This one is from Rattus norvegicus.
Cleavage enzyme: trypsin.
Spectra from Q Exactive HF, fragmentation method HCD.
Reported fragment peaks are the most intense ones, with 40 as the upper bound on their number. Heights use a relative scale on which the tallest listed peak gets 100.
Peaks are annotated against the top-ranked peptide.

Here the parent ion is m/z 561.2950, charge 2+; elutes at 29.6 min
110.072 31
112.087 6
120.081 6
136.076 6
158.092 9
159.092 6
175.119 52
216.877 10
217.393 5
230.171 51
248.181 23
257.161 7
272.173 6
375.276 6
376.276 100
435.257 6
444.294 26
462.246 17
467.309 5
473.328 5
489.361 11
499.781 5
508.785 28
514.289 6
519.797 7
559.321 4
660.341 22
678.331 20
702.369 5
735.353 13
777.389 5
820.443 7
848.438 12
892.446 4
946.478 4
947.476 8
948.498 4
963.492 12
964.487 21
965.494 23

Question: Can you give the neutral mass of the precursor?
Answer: Multiplying (m/z − 1.00728) by 2 gives a neutral mass of 1120.575 Da.

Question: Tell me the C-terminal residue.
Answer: Arginine (R)

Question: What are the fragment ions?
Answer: [(112.087, "imm R-NH3"), (158.092, "y(1)-NH3"), (159.092, "imm W"), (175.119, "y(1)"), (230.171, "tag ion"), (462.246, "y(3)"), (660.341, "b(4)"), (777.389, "y(6)"), (947.476, "b(6)")]

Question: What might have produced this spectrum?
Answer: [+229.1629]-DSLDWTR (confidence 0.90)

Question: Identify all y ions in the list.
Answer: y1, y3 and y6.

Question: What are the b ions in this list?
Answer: b4 and b6.